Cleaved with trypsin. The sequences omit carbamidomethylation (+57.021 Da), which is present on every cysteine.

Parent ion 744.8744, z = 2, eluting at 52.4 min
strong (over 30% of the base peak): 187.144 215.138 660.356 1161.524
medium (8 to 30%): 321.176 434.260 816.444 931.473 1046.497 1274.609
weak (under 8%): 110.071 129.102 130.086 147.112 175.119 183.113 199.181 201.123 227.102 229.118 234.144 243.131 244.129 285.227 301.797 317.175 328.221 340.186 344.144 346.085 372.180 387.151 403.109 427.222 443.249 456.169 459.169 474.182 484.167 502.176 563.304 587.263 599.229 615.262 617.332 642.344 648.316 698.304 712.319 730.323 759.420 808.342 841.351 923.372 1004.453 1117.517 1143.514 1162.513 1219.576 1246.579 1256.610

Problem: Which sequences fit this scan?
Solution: TLIDDDGVPEISSK
Confidence in the match: firm, 99%
Could also be: none found

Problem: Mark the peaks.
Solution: y6 660.356, a2 187.144, b2 215.138, y11 1161.524, y12 1274.609, y8 816.444, y10 1046.497, y3 321.176, y4 434.260, y9 931.473, internal-PEI 340.186, internal-PE 227.102, y6-H2O 642.344, y7 759.420, internal-ID 229.118, internal-IS 201.123, internal-IDD 344.144, y1 147.112, b3 328.221, internal-IDDD 459.169, y1-H2O 129.102, y2 234.144, internal-EI 243.131, y11-H2O 1143.514, internal-DDDG 403.109, b7-H2O 712.319, y5 563.304, internal-DDGV 387.151, y1-NH3 130.086, b4 443.249, internal-IS-H2O 183.113, b7 730.323, internal-DDD 346.085

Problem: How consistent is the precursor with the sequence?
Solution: The m/z calculates to 744.8750, so the error is -0.9 ppm.